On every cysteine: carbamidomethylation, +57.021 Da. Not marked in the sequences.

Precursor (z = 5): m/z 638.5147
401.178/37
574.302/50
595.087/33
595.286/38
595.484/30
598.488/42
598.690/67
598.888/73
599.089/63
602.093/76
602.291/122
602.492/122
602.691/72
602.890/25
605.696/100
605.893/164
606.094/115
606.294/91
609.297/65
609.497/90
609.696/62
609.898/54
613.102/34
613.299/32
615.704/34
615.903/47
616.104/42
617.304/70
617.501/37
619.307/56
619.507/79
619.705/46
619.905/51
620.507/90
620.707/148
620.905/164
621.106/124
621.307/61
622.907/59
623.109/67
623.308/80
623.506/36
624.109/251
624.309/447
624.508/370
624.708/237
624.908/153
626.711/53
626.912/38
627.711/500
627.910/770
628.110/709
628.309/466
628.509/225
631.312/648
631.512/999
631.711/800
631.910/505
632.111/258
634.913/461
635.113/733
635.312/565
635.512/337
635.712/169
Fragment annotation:
y5	619.307
y9++	574.302
y14+++	602.291
b3 +ERD	401.178
y10-NH3++	623.308
parent-H2O^5	634.913
parent-NH3^5	635.113
parent-NH3^5 isotope	635.312
parent-NH3^5 2nd isotope	635.512
parent-NH3^5 3rd isotope	635.712
Best candidate: ERDRDRDRERDRDRDRERSSDRNK
Confidence in the match: 60%
Runners-up: something else - 40%
Observed mass: 3187.537 Da

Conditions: The material is from Homo sapiens. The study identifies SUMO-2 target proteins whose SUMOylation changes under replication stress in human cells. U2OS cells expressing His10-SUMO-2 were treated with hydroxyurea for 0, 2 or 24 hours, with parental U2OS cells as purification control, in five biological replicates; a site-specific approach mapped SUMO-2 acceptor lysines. Experimental condition: strain: U2OS; treatment: untreated; time: 0 h; extract: His10-SUMO-2 conjugate purification (denaturing). The protein sample was treated with trypsin for digestion. Fragmentation was done with HCD.